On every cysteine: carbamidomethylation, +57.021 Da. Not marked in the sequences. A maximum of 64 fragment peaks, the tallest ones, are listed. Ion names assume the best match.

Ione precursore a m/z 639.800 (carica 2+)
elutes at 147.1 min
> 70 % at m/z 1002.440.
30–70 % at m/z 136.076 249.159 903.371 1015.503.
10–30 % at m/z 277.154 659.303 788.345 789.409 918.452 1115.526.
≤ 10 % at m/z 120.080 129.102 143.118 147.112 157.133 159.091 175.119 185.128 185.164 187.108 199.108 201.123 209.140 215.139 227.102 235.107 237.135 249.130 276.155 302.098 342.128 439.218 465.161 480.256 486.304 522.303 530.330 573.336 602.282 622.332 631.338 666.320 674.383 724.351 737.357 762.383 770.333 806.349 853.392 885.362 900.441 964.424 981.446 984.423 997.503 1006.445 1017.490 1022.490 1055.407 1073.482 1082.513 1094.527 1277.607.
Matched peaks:
129.10	y1-H2O
136.08	immonium Y
147.11	y1
249.16	a2
276.16	y2
277.15	b2
302.10	internal DEG
439.22	y3
465.16	internal DEGY
602.28	y4
659.30	y5
770.33	y6-H2O
788.35	y6
885.36	y7-H2O
903.37	y7
984.42	y8-H2O
1002.44	y8
1115.53	y9
Likeliest peptide: YLVDEGYYEK
Probability correct: 0.99
Elemental formula: C60H83N11O20 | Calculated monoisotopic mass: 1277.5816 Da | Intensity explained: 56% | Cleavages seen: 9 of 9 | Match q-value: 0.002

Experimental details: The material is from Schaalia odontolytica. The sample: material: cell wall; medium: brain heart infusion (BHI) broth; time: 24 h growth; extract: mutanolysin-released cell wall proteins. The proteins were cleaved with trypsin. The spectra were recorded on Orbitrap Fusion.